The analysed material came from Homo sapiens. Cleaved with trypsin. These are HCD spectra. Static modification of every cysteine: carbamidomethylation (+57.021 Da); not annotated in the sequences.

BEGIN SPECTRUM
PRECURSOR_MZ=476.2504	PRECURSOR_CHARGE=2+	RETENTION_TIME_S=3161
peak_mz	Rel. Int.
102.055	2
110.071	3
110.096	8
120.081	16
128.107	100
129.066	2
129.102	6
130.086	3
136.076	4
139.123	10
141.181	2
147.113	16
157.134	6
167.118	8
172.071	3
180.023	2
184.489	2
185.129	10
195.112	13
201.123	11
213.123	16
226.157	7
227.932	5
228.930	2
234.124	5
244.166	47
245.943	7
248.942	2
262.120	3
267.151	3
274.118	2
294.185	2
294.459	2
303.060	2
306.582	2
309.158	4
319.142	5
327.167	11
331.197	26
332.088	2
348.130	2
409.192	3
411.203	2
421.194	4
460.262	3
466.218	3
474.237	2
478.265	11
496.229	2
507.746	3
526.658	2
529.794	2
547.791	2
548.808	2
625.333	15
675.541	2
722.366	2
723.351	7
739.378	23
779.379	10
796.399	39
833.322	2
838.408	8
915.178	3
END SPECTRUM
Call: [Acetyl]-LGNFFSPK (confident, 99%)
PTMs: acetylation on the N-terminus
Elemental formula: C46H66N10O12
Matched intensity: 73%
Bond coverage: 7 of 7
Protein match: Ras GTPase-activating-like protein IQGAP1 (IQGAP1, P46940)
Position in protein: 81-88
Order not fixed by the main ion series: none
Assignments: 120.081: imm F; 128.107: a1; 129.102: y1-H2O; 130.086: y1-NH3; 147.113: y1; 172.071: int(GN); 185.129: a2; 195.112: b2-H2O; 213.123: b2; 226.157: y2-H2O; 234.124: int(NF-CO); 244.166: y2; 262.120: int(NF); 309.158: b3-H2O; 319.142: int(GNF); 327.167: b3; 331.197: y3; 460.262: y4-H2O; 474.237: b4; 478.265: y4; 625.333: y5; 739.378: y6; 779.379: y7-NH3; 796.399: y7